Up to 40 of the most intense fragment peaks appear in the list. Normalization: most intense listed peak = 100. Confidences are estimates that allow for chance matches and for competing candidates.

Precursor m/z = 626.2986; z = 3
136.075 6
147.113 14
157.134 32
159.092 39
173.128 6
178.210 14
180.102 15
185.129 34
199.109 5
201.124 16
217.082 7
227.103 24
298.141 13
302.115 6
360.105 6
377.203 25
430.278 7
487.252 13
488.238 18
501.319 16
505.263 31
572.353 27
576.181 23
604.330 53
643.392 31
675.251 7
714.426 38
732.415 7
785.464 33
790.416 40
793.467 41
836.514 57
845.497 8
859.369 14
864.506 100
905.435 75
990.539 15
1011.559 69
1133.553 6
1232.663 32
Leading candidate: ALVTDDEDIDWVQTEK
Reliability: 99%
Error: +0.1 ppm; Cleavages seen: 9 of 15; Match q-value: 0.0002; Order not fixed by the main ion series: A1-L2, V3-E7, T14-E15
Labelled peaks: 147.11 [y1], 157.13 [a2], 159.09 [imm. W], 180.10 [y3-H2O^2], 185.13 [b2], 360.11 [internal DDE], 377.20 [y3], 487.25 [y4-H2O], 488.24 [y4-NH3], 505.26 [y4], 604.33 [y5], 790.42 [y6], 859.37 [b8], 905.44 [y7], 1133.55 [y9]

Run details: The study's record names Spodoptera frugiperda and Trichoplusia ni. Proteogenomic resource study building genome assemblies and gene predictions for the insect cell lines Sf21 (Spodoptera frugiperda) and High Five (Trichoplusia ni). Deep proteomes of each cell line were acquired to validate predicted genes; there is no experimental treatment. Recorded for this sample: strain: High Five; material: cells; extract: tryptic peptides, high pH reversed-phase prefractionated; method: MaxQuant Andromeda peak list, HCD FTMS. Proteins were cut into peptides with trypsin. Multiply charged fragments may be listed at their singly charged m/z, since the data were charge-deconvoluted.